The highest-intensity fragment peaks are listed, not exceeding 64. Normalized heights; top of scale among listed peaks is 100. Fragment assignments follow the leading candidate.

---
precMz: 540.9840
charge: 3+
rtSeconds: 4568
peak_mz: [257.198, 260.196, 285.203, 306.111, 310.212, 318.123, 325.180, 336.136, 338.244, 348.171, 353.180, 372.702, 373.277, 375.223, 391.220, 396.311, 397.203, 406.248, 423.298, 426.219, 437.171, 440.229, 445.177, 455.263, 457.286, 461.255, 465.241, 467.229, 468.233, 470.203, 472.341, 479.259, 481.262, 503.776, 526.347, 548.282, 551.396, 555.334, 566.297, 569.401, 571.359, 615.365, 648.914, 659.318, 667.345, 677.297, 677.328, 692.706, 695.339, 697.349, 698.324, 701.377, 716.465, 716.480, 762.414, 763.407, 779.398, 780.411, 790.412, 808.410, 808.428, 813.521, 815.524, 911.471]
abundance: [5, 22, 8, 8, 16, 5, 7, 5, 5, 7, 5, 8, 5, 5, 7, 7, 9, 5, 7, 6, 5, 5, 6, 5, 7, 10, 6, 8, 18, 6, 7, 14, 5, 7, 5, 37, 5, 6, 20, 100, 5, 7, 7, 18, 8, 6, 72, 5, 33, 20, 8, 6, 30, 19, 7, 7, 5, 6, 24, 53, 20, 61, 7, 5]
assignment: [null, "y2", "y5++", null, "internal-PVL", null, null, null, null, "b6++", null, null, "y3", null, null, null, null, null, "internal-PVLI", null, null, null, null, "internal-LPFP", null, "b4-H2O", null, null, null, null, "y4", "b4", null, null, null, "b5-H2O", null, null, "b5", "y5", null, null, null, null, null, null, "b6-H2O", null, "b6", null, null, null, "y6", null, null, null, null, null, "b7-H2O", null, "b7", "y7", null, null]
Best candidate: ELVHSELPFPVLIK, 0.99
Modifications: none
Formula: C78H125N17O20
Calculated mass: 1619.9287 Da
Explained intensity: 57%
Bond coverage: 9 of 13
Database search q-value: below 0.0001
Source protein: PD-(D/E)XK endonuclease-like domain-containing protein (Fjoh_0696, A5FM38)
Residues: 783-796
Species: Flavobacterium johnsoniae
Order not fixed by the main ion series: E1-H4, I13-K14

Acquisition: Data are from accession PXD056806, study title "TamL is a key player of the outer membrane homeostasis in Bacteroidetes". The biological material was derived from Flavobacterium johnsoniae. Proteins were cut into peptides with trypsin. Spectra from timsTOF Pro.